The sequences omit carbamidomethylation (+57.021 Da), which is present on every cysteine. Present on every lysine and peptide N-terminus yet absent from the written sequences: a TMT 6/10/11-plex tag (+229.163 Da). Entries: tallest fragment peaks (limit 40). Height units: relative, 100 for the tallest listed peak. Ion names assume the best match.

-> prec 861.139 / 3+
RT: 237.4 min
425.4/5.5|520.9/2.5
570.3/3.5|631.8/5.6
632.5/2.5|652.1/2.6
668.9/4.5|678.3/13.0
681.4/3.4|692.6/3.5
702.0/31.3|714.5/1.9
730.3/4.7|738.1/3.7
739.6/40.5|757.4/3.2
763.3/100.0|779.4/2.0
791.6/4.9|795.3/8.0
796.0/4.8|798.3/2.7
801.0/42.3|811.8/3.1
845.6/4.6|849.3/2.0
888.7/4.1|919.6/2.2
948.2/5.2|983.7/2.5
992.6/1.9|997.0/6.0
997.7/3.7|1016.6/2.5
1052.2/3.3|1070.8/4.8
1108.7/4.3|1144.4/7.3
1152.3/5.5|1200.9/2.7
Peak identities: 845.6: y8, 992.6: y9, 425.4: b3++, 631.8: b7++, 681.4: b8++, 738.1: b9++, 919.6: b12++, 948.2: b13++, 1016.6: b14++, 678.3: b14+++, 1052.2: b15++, 702.0: b15+++, 1108.7: b16++, 739.6: b16+++, 1144.4: b17++, 763.3: b17+++, 1200.9: b18++, 801.0: b18+++
Candidate sequences:
- KFDLGQDVIDFTGHALALY: 99%
Modifications: only the fixed ones
Elemental formula: C115[13C]8H187N25[15N]2O33
Matched intensity: 77%
Protein match: Rab GDP dissociation inhibitor alpha (Gdi1, P50398)
Peptide ends: one end was not made by the enzyme
Order taken from the database: K1-D3, L4-D7

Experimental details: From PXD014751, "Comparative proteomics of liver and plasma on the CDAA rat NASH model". The biological source of the sample is Rattus norvegicus. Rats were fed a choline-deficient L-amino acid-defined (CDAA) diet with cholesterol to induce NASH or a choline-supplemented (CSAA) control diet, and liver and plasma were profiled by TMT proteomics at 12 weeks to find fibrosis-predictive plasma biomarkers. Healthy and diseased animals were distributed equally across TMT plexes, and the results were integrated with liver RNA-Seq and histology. The sample: strain: Han Wistar (RjHan:WI); time: 12 weeks on diet; diet: CDAA and CSAA animals mixed in one TMT plex. Cleavage enzyme: trypsin. Note that the data were acquired on Orbitrap Fusion Lumos with CID fragmentation. Expect fragment mass errors of up to 0.5 m/z.